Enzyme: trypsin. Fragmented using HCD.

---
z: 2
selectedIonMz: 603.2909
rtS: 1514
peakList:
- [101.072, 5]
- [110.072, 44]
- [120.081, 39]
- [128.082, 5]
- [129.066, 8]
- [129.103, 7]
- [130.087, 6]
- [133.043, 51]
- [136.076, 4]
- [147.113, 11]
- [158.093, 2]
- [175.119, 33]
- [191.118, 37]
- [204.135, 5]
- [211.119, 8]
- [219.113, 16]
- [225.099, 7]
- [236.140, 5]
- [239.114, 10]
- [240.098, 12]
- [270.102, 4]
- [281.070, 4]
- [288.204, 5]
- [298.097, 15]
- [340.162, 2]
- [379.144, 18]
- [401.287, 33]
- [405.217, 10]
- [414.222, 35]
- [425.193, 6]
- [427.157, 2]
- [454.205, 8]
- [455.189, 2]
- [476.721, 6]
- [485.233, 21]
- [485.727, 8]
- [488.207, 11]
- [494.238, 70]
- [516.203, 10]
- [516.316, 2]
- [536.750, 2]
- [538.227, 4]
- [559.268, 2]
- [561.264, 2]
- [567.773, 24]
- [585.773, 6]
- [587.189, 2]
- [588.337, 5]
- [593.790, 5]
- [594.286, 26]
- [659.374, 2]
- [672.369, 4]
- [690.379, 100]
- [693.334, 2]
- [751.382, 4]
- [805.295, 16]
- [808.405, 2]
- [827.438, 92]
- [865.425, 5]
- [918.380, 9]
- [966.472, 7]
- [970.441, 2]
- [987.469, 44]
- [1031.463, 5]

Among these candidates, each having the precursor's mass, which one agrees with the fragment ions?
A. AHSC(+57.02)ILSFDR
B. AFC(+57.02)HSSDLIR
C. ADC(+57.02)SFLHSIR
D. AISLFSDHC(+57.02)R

Best fit: B
Matching b and y ions: 3 for A, 16 for B, 5 for C and 3 for D.

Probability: 99%
Peaks accounted for: 110.072 (H immonium), 120.081 (F immonium), 133.043 (C(cam) immonium), 158.093 (y1-NH3), 175.119 (y1), 191.118 (a2), 219.113 (b2), 225.099 (HS internal), 270.102 (C(+57.02)H-CO internal), 288.204 (y2), 298.097 (C(+57.02)H internal), 379.144 (b3), 401.287 (y3), 405.217 (y7-H2O++), 414.222 (y7++), 427.157 (HSSD internal), 485.233 (y8-H2O++), 485.727 (y8-NH3++), 488.207 (a4), 494.238 (y8++), 516.203 (b4), 516.316 (y4), 567.773 (y9++), 594.286 (p-H2O++), 672.369 (y6-H2O), 690.379 (y6), 805.295 (b7), 827.438 (y7), 918.380 (b8), 970.441 (y8-NH3), 987.469 (y8), 1031.463 (b9)